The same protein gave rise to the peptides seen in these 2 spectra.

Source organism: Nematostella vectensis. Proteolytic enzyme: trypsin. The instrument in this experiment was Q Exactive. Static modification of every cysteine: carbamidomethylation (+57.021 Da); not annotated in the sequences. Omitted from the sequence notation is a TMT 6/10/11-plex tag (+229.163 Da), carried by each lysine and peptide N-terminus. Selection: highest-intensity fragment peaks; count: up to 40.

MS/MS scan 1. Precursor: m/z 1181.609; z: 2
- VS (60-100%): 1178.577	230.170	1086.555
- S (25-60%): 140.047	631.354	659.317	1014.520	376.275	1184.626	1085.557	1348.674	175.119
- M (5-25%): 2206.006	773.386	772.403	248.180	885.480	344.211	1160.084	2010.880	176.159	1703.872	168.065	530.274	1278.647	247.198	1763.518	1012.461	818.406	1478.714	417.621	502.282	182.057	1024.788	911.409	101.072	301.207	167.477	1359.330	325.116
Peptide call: NGEELLEAVPYATDTIQNR
Chance of being right: 99%
Explained peaks:
101.072,imm Q
175.119,y1
230.170,intact tag
344.211,b1
502.282,a3
530.274,b3
631.354,y5
659.317,b4
772.403,b5
885.480,b6
1014.520,b7
1085.557,b8
1178.577,y10
1184.626,b9
1348.674,y12
1703.872,y15

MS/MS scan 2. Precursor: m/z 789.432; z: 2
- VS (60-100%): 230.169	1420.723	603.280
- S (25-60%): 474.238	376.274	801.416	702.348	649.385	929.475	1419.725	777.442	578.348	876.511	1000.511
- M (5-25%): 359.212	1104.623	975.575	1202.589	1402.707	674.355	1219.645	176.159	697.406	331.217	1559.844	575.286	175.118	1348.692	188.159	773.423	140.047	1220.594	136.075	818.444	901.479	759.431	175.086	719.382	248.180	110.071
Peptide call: EDEVVQAW(ox)K
Chance of being right: 90%
Explained peaks:
230.169,intact tag
331.217,a1
359.212,b1
376.274,y1
474.238,b2
575.286,a3
578.348,y2
603.280,b3
649.385,y3
674.355,a4
702.348,b4
759.431,y4-H2O
773.423,a5
777.442,y4
801.416,b5
876.511,y5
901.479,a6
929.475,b6
975.575,y6
1000.511,b7
1104.623,y7
1202.589,b8
1219.645,y8

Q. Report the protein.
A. Spectrin beta chain (NEMVEDRAFT_v1g165235, A7S1C0).